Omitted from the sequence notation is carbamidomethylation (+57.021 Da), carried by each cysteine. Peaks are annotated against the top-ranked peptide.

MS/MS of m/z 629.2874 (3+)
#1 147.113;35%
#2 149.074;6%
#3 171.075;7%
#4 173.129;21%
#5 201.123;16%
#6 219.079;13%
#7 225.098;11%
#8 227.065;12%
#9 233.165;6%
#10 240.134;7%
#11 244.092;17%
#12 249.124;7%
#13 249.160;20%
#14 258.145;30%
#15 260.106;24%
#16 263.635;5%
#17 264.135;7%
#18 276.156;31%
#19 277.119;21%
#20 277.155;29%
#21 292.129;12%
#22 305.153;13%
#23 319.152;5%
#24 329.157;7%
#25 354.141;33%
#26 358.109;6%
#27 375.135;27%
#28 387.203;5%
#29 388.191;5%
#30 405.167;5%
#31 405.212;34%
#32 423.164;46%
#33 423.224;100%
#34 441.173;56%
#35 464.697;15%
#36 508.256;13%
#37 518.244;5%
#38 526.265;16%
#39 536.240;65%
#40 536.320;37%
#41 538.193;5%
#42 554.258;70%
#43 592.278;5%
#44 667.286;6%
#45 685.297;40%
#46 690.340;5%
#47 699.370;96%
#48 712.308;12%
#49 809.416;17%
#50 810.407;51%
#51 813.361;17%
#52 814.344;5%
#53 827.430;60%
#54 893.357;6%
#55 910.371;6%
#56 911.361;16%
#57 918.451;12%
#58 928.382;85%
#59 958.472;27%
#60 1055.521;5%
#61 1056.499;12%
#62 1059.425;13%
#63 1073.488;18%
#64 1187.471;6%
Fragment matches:
147.113 y1
173.129 internal SI-CO
201.123 internal SI
225.098 internal HS
244.092 internal QD
249.124 internal FE-CO
249.160 internal YI-CO
258.145 y2-H2O
260.106 internal MQ
264.135 internal QY-CO
276.156 y2
277.119 internal FE
277.155 internal YI
292.129 internal QY
354.141 b3
375.135 internal MQD
405.212 y3-H2O
423.164 b4-H2O
423.224 y3
441.173 b4
464.697 b8^2+
526.265 a5
538.193 internal DMQY
554.258 b5
592.278 y9-H2O^2+
667.286 b6-H2O
685.297 b6
699.370 y5
809.416 y6-H2O
810.407 y6-NH3
813.361 b7
827.430 y6
910.371 b8-H2O
911.361 b8-NH3
928.382 b8
958.472 y7
1059.425 b9
1073.488 y8
Best hit: TDHSIMQDMQYIFEK
Assignment confidence: very strong
PTMs: none
Chemical formula: C82H124N20O27S2
Calculated monoisotopic mass: 1884.8386 Da
Precursor mass error: +0.9 ppm
Intensity explained: 80%
Cleavages seen: 11 of 14
Taxon: Bdellovibrio bacteriovorus
Residues whose order the peaks leave open: T1-H3, Y11-I12

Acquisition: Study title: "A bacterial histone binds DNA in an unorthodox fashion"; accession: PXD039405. Digested with trypsin. Precursors were fragmented using HCD.